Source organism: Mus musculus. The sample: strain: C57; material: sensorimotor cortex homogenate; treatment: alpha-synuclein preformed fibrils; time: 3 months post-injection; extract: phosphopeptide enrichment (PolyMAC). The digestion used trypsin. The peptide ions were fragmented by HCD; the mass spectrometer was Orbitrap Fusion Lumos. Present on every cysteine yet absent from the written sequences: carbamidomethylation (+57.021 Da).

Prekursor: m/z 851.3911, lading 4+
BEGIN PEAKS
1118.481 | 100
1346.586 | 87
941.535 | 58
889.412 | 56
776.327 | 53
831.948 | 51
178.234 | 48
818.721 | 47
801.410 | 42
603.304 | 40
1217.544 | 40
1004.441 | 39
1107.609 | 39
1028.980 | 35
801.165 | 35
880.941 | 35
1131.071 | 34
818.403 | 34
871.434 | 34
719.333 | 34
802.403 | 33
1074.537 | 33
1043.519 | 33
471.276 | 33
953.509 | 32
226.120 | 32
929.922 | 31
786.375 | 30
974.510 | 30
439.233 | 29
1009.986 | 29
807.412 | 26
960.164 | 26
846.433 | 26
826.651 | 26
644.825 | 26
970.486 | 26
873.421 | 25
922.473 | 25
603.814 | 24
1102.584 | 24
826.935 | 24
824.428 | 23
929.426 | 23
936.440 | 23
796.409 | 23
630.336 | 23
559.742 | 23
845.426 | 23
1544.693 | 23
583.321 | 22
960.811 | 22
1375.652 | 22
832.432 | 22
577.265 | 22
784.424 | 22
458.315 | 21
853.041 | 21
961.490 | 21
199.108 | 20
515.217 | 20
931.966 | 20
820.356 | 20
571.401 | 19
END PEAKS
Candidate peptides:
1. RDTSSNDIN(+0.98)GGVEPTPS(+79.97)TVSTPS(+79.97)PSADLLGLR via the M+1 peak, probability 85%
2. something unlisted, probability 15%
Modified residues: deamidation on N9, phosphorylation on S17 and phosphorylation on S23; Elemental formula: C134H223N39O60P2; Source protein: AP-2 complex subunit alpha-1 (Ap2a1, P17426); Organism: Mus musculus; Precursor neutral mass: 3401.535 Da (M+1 peak); Order not shown by the fragments: R1-D7, P14-T15, P16-T21, P22-S23, P24-D27, L29-R32
Ion assignments:
BEGIN PEAKS
1118.481 | 100 "b11"
1346.586 | 87 "b13"
941.535 | 58 "y9"
889.412 | 56 "b8"
776.327 | 53 "b7"
831.948 | 51 "unassigned"
178.234 | 48 "unassigned"
818.721 | 47 "unassigned"
801.410 | 42 "unassigned"
603.304 | 40 "y11 2+"
1217.544 | 40 "b12"
1004.441 | 39 "b9"
1107.609 | 39 "y11-H3PO4"
1028.980 | 35 "unassigned"
801.165 | 35 "unassigned"
880.941 | 35 "unassigned"
1131.071 | 34 "unassigned"
818.403 | 34 "unassigned"
871.434 | 34 "unassigned"
719.333 | 34 "unassigned"
802.403 | 33 "unassigned"
1074.537 | 33 "unassigned"
1043.519 | 33 "unassigned"
471.276 | 33 "y9 2+"
953.509 | 32 "unassigned"
226.120 | 32 "unassigned"
929.922 | 31 "y17 2+ iso1"
786.375 | 30 "unassigned"
974.510 | 30 "unassigned"
439.233 | 29 "unassigned"
1009.986 | 29 "unassigned"
807.412 | 26 "unassigned"
960.164 | 26 "unassigned"
846.433 | 26 "unassigned"
826.651 | 26 "prec-H3PO4 4+"
644.825 | 26 "y12-H2O 2+"
970.486 | 26 "unassigned"
873.421 | 25 "unassigned"
922.473 | 25 "unassigned"
603.814 | 24 "unassigned"
1102.584 | 24 "unassigned"
826.935 | 24 "unassigned"
824.428 | 23 "unassigned"
929.426 | 23 "y17 2+"
936.440 | 23 "unassigned"
796.409 | 23 "unassigned"
630.336 | 23 "unassigned"
559.742 | 23 "b11 2+"
845.426 | 23 "unassigned"
1544.693 | 23 "b15"
583.321 | 22 "unassigned"
960.811 | 22 "unassigned"
1375.652 | 22 "y13-H2O"
832.432 | 22 "unassigned"
577.265 | 22 "unassigned"
784.424 | 22 "unassigned"
458.315 | 21 "y4"
853.041 | 21 "unassigned"
961.490 | 21 "unassigned"
199.108 | 20 "unassigned"
515.217 | 20 "unassigned"
931.966 | 20 "unassigned"
820.356 | 20 "unassigned"
571.401 | 19 "y5"
END PEAKS